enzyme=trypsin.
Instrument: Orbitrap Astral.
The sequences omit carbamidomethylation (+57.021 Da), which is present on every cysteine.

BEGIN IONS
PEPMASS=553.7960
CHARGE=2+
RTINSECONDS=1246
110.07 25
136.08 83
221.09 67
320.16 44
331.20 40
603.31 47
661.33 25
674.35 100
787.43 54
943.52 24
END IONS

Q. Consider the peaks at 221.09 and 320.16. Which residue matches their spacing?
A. gap=99.07; residue=valine (V); residue mass=99.07

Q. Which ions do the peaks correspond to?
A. 603.31 -> y5, 674.35 -> y6 +A, 787.43 -> y7 +I, 943.52 -> y9 +GV, 221.09 -> b2 +YG, 320.16 -> b3 +V, 136.08 -> immonium Y

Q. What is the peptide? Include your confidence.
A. YGVIAGEEIR
Confidence: confident

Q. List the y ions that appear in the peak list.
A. y5, y6, y7 and y9.